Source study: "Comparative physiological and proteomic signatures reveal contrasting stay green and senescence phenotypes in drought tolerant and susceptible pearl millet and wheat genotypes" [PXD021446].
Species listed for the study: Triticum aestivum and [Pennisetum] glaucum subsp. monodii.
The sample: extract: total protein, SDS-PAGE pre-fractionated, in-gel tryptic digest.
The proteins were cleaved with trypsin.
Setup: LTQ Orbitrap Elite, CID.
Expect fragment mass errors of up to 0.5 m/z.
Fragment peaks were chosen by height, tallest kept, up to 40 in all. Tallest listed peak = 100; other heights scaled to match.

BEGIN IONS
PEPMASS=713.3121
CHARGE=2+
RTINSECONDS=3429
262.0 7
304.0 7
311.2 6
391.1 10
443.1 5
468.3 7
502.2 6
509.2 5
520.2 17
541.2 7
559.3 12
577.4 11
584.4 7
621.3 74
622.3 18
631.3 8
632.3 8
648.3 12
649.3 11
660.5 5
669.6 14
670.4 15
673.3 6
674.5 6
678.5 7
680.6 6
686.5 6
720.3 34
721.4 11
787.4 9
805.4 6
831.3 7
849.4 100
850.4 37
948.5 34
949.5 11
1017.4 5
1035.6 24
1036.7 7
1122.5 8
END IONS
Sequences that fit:
1) MGDSSVEVTEESR, 99%
Chemical formula: C55H92N16O26S; Error: +0.5 ppm; Share of listed intensity explained: 74%; Bond coverage: 7 of 12; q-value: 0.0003
Ions assigned: 304.0 b3 | 391.1 b4 or y3 | 502.2 y4-H2O | 520.2 y4 | 559.3 b6-H2O | 577.4 b6 | 621.3 y5 | 622.3 y5 isotope | 720.3 y6 | 721.4 y6 isotope | 787.4 b8-H2O | 805.4 b8 | 831.3 y7-H2O | 849.4 y7 | 850.4 y7 isotope | 948.5 y8 | 949.5 y8 isotope | 1035.6 y9 | 1036.7 y9 isotope | 1122.5 y10